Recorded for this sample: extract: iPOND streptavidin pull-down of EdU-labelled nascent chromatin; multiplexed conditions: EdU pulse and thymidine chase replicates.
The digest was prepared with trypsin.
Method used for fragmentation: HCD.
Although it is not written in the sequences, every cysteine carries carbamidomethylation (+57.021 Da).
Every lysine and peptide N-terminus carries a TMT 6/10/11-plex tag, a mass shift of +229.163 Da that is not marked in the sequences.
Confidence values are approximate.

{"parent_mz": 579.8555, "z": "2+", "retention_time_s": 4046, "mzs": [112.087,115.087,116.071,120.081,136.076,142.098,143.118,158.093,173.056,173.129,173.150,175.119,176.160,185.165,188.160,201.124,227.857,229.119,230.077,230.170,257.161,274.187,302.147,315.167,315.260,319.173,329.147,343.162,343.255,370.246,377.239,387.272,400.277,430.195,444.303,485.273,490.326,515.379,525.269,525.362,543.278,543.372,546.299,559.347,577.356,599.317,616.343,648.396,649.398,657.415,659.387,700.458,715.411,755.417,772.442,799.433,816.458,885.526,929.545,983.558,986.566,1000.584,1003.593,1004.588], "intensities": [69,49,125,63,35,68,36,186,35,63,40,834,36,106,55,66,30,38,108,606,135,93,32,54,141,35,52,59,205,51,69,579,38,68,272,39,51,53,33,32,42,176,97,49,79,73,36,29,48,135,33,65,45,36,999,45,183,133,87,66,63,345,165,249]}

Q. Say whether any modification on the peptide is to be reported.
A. The answer is no.

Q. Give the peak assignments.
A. immonium R-NH3 (112.087), y1-NH3 (158.093), internal TV-CO (173.129), y1 (175.119), internal TV (201.124), internal DL (229.119), internal ND (230.077), tag ion (230.170), y2-NH3 (257.161), y2 (274.187), internal TVN (315.167), a1 (315.260), internal VND (329.147), internal NDL (343.162), b1 (343.255), y3-NH3 (370.246), y3 (387.272), internal TVND (430.195), b2 (444.303), y4-NH3 (485.273), a3 (515.379), b3-H2O (525.362), b3 (543.372), y5-NH3 (599.317), y5 (616.343), b4 (657.415), y6 (715.411), b5-NH3 (755.417), b5 (772.442), y7-NH3 (799.433), y7 (816.458), b6 (885.526)

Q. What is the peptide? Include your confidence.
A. LTVNDLVR
ID confidence: very high, 99%
Next best: nothing close